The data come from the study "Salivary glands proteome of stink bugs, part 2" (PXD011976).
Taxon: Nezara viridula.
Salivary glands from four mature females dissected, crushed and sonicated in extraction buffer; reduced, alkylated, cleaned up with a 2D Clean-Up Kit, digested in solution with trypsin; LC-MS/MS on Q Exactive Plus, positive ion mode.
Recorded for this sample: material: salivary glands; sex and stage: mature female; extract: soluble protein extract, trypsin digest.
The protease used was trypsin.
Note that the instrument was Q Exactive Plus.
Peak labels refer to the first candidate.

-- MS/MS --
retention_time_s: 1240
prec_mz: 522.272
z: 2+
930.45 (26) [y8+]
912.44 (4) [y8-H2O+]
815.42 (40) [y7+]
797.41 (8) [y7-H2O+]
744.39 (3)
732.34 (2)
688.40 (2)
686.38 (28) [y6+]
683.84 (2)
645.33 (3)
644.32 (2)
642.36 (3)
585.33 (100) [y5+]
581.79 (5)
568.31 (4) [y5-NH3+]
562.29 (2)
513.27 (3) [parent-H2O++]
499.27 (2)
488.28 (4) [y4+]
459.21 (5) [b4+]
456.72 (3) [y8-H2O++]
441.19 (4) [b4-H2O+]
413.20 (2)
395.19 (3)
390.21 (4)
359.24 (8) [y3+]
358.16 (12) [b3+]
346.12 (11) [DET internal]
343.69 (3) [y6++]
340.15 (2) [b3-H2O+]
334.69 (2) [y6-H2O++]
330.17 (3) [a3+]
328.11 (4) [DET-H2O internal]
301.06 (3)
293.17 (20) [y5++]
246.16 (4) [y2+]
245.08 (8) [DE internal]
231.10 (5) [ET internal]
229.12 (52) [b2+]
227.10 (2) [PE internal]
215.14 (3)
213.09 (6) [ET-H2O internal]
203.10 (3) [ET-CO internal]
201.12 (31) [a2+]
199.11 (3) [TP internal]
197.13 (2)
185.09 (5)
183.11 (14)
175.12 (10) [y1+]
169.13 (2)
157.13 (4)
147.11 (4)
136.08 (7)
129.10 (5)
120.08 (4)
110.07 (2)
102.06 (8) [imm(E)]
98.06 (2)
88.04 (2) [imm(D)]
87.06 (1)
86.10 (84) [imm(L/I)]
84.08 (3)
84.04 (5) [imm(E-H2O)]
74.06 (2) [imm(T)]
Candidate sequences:
- LDETPELAR (confident)
Share of listed intensity explained: 85% | Backbone bonds with an ion: 8 of 8 | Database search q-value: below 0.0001 | Protein match: Isocitrate dehydrogenase [NADP] (NEZAVI_LOCUS11543, A0A9P0HHV4) | Location: 378-386 | Species: Nezara viridula | Precursor neutral mass: 1042.529 Da